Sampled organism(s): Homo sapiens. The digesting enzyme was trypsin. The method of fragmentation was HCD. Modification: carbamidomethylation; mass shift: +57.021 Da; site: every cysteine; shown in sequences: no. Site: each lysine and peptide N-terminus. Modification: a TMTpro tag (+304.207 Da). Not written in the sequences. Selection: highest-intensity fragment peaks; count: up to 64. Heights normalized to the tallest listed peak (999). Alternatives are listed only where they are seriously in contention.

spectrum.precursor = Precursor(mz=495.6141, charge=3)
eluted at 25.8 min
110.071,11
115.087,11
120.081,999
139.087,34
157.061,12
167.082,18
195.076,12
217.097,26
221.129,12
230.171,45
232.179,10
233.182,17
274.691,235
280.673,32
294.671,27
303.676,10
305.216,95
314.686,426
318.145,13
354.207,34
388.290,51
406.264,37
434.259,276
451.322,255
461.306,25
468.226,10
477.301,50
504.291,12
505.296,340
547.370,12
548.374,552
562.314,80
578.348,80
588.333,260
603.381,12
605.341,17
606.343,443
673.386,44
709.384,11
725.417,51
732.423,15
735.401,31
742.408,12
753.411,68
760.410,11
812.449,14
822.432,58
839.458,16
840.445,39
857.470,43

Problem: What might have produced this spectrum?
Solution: EATFSN[Ammonia-loss]PK [90%]

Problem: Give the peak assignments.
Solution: [(120.081, "immonium F"), (167.082, "internal-N[Ammonia-loss]P-CO"), (195.076, "internal-N[Ammonia-loss]P"), (274.691, "y2++"), (305.216, "whole tag"), (314.686, "y3-NH3++"), (406.264, "a1"), (434.259, "b1"), (451.322, "y1"), (477.301, "a2"), (505.296, "b2"), (548.374, "y2"), (578.348, "a3"), (588.333, "b3-H2O"), (606.343, "b3"), (725.417, "a4"), (732.423, "y4"), (735.401, "b4-H2O"), (753.411, "b4"), (812.449, "a5"), (822.432, "b5-H2O"), (840.445, "b5")]

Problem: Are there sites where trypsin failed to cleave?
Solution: None.

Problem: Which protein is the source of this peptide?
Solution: Cold shock domain-containing protein E1 (CSDE1, O75534), residues 435 to 442.

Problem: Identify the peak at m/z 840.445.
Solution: m/z 840.445 is due to b5, that is, the first 5 residues (EATFS), charge 1+.